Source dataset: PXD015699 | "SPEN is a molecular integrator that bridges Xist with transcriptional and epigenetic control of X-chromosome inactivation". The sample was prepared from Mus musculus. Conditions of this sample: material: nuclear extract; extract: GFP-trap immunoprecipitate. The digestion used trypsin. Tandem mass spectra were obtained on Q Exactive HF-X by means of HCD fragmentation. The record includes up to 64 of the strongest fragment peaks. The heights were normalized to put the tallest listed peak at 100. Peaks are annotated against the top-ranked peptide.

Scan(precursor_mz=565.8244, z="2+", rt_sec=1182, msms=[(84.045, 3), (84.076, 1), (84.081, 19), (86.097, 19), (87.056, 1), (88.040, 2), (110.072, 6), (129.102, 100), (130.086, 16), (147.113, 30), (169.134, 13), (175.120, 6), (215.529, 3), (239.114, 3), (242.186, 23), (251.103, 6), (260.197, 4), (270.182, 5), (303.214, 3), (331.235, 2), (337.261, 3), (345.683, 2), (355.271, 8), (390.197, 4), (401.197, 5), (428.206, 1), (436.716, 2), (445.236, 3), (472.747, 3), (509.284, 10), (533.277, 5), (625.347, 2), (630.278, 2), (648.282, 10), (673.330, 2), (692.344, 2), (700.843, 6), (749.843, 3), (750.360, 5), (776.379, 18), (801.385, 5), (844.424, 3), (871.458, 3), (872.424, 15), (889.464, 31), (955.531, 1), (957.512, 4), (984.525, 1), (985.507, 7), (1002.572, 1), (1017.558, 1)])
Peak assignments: 147.113: y1 +K | 390.197: y3 +NE | 648.282: y5 +EE | 776.379: y6 +K | 889.464: y7 +I | 445.236: y7^2 | 1017.558: y8 +K | 509.284: y8^2 | 242.186: b2 +LK | 355.271: b3 +I | 984.525: b8 | 129.102: y1-18 | 130.086: y1-17 | 630.278: y5-18 | 871.458: y7-18 | 436.716: y7-17^2 | 337.261: b3-18 | 84.045: imm E-18 | 84.081: imm K-17 | 86.097: imm L/I | 87.056: imm N
Peptide candidates:
1) LKIKEENEK | 99%
Elemental formula: C49H87N13O17
Monoisotopic mass: 1129.6343 Da
Backbone bonds with an ion: 6 of 8
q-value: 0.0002
Protein match: DNA topoisomerase 1 (Top1, Q04750)
Residues: 327-335
Protein's organism: Mus musculus
Residues the ladder does not order: N7-E8